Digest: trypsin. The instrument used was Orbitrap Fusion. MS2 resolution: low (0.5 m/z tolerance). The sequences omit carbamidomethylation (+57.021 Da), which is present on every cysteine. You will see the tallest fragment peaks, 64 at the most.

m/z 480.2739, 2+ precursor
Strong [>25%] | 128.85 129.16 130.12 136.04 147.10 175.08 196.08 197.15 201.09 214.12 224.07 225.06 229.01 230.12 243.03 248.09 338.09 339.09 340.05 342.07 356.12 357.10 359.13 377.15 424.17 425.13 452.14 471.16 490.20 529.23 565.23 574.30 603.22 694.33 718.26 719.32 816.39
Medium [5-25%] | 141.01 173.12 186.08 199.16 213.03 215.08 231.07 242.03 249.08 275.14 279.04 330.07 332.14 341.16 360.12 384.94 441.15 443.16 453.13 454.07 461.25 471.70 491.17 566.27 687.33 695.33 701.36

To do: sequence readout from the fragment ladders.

A precursor at m/z 480.2739 with charge 2+ means a neutral mass of 958.533 Da.

y ladder (C-terminus first), start = water + proton (19.018):
y1 147.10: +128.08 = K/Q
y2 248.09: +100.99 = T
y3 377.15: +129.06 = E
y4 490.20: +113.05 = L/I
y5 603.22: +113.02 = L/I
y6 718.26: +115.04 = D
From the final y ion to the full peptide (MH+): 241.28 = a gap (could be K/Q + L/I, in either order)

That gives [241.28 Da]DLLET(K/Q); these steps do not settle the rest. I and L are not distinguished.

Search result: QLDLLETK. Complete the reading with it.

241.28 = QL (calculated 241.143)
The whole peptide comes to 958.534 Da, against 958.533 measured.

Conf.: 0.99
Fragment ions: 147.10: y1, 248.09: y2, 377.15: y3, 490.20: y4, 603.22: y5, 718.26: y6, 242.03: b2, 224.07: b2-H2O, 225.06: b2-NH3, 339.09: b3-H2O, 214.12: a2, 471.16: prec-H2O++, 491.17: y4 isotope